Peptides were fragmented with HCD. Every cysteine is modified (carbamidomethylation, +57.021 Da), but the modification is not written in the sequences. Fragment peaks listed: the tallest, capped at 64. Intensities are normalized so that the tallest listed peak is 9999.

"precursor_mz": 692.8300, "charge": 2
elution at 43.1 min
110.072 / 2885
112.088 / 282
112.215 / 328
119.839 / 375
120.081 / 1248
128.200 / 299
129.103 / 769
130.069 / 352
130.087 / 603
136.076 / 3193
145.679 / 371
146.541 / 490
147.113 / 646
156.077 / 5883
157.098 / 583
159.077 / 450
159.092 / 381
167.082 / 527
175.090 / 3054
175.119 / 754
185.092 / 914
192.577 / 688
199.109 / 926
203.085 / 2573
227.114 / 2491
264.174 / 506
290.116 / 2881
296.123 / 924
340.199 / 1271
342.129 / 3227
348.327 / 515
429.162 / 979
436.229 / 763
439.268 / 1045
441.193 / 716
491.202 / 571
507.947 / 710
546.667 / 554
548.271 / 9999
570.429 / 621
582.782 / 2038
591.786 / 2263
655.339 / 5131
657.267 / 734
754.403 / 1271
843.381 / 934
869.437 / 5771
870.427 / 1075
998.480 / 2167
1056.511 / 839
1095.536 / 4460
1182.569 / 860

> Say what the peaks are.
156.077 y1, 227.114 y2, 340.199 y3, 439.268 y4, 655.339 y6, 754.403 y7, 869.437 y8, 998.480 y9, 1095.536 y10, 548.271 y10²⁺, 1182.569 y11, 591.786 y11²⁺, 203.085 b2, 290.116 b3, 582.782 y11-H2O²⁺, 175.090 a2, 157.098 SP-CO internal, 159.077 AS internal, 167.082 SP-H2O internal, 185.092 SP internal, 342.129 PED internal, 429.162 SPED internal, 110.072 imm H

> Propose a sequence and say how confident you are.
{"MASPEDVSEVLAH": 0.90}

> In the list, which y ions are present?
y1, y2, y3, y4, y6, y7, y8, y9, y10 and y11.

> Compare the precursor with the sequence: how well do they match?
Theoretical m/z = 692.8243, thus error = +8.2 ppm.

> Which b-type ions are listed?
b2 and b3.

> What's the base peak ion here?
It is y10²⁺ at m/z 548.271: the last 10 residues (PEDVSEVLAH), charge 2+.